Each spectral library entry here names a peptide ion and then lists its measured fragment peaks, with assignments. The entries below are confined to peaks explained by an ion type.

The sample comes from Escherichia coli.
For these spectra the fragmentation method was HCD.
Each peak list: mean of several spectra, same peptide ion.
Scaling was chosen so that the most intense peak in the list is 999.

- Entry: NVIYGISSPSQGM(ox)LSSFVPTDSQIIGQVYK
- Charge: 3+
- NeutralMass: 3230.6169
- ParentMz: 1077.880
129.102|34 = y1-H2O, 147.113|59 = y1, 310.176|108 = y2
313.151|42 = internal PSQ, 409.245|65 = y3, 529.223|52 = internal PTDSQ
537.303|29 = y4, 594.325|260 = y5, 642.309|80 = internal PTDSQI
674.858|167 = y12(2+), 707.409|145 = y6, 724.393|49 = y13(2+)
1035.581|87 = y9, 1150.609|43 = y10, 1251.656|37 = y11
1330.699|30 = y12-H2O, 1331.690|37 = y12-NH3, 1348.711|999 = y12
1447.771|180 = y13, 1594.845|58 = y14, 1681.879|53 = y15
1768.918|65 = y16
Confidence: firm

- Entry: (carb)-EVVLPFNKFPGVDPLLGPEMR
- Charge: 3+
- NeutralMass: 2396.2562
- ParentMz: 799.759
102.055|36 = Imm-E, 120.081|126 = Imm-F, 143.118|102 = internal LG-CO
145.061|52 = a1, 155.082|63 = internal PG, 171.113|89 = internal LG
173.056|427 = b1, 175.119|94 = y1, 183.149|110 = internal LP-CO
199.144|38 = internal VV, 199.181|89 = internal LL-CO, 211.144|99 = internal LP
217.134|72 = internal PF-CO, 227.176|41 = internal LL, 243.145|90 = internal NK
244.129|66 = a2, 245.128|89 = internal PF, 272.124|999 = b2
306.159|104 = y2, 326.171|39 = internal DPL, 343.197|85 = a3
359.172|112 = internal PFN, 369.177|147 = internal PGVD, 371.192|683 = b3
390.213|44 = internal FNK, 456.752|63 = y8(2+), 484.276|68 = b4
487.266|252 = internal PFNK, 532.254|95 = y4, 589.275|391 = y5
634.334|256 = internal PFNKF, 640.836|40 = y12(2+), 702.359|241 = y6
815.444|73 = y7, 912.496|881 = y8, 957.498|63 = y17(2+)
1027.523|125 = y9, 1117.602|77 = b9, 1183.612|61 = y11
1280.664|552 = y12, 1427.733|107 = y13
Confidence: firm